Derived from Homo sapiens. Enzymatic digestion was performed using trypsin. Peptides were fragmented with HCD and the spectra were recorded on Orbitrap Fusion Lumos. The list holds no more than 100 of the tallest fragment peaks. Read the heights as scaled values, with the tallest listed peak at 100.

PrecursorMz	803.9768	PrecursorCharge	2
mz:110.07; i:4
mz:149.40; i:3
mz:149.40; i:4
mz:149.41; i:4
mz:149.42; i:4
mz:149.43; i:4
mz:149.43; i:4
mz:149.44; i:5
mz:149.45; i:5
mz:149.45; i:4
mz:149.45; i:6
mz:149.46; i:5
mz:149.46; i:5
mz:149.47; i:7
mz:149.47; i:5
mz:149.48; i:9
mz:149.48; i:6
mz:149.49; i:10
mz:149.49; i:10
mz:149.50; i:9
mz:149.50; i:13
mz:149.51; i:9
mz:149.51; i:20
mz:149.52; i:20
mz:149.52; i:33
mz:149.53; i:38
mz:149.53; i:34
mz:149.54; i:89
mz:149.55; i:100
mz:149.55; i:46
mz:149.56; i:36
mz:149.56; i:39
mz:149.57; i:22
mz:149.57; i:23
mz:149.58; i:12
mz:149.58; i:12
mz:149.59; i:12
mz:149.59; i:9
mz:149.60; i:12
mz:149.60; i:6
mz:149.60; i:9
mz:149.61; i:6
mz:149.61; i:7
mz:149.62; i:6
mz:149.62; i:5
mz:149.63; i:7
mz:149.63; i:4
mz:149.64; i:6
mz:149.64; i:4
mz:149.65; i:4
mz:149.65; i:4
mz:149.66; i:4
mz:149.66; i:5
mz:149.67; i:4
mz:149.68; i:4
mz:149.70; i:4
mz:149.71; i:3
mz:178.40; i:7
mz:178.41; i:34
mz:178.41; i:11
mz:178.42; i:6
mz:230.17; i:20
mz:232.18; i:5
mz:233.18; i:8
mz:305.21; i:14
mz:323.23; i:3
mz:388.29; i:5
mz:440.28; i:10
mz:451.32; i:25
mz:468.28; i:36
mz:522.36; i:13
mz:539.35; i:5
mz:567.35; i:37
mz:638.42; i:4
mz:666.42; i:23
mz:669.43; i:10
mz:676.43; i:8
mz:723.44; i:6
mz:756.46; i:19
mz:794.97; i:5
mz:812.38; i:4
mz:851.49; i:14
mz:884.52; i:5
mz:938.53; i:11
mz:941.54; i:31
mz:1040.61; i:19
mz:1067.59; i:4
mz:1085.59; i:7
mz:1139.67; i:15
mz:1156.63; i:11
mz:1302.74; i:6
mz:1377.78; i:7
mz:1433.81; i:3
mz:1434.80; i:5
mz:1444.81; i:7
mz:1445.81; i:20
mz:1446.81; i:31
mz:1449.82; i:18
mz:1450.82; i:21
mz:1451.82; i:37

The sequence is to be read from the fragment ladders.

The neutral mass of the precursor (m/z 803.9768, 2+) is 1605.939 Da.

y series (read from the C-terminus; start 19.018, water plus a proton):
y1 451.32: +432.30 = K(+304.21)
y2 522.36: +71.04 = A
y3 669.43: +147.07 = F
y4 756.46: +87.03 = S
y5 884.52: +128.06 = Q
y6 941.54: +57.02 = G
y7 1040.61: +99.07 = V
y8 1139.67: +99.06 = V
Taking the last y ion from MH+ leaves 467.28 = Y with the terminal +304.21

From a start of one proton (1.007), the b ions read from the N-terminal end:
b1 468.28: +467.27 = Y with the terminal +304.21
b2 567.35: +99.07 = V
b3 666.42: +99.07 = V
b4 723.44: +57.02 = G
b5 851.49: +128.05 = Q
b6 938.53: +87.04 = S
b7 1085.59: +147.06 = F
b8 1156.63: +71.04 = A
From the final b ion to the full peptide (MH+, water subtracted): 432.31 = K(+304.21)

Peptide matched to the spectrum: [TMTpro]-YVVGQSFAK[TMTpro], computed mass 1605.938 Da.

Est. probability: 0.99
Fragment ions: 451.32 y1; 522.36 y2; 669.43 y3; 756.46 y4; 884.52 y5; 941.54 y6; 1040.61 y7; 1139.67 y8; 468.28 b1; 567.35 b2; 666.42 b3; 723.44 b4; 851.49 b5; 938.53 b6; 1085.59 b7; 1156.63 b8; 1067.59 b7-H2O; 440.28 a1; 539.35 a2; 638.42 a3; 794.97 precursor-H2O++; 305.21 cleaved tag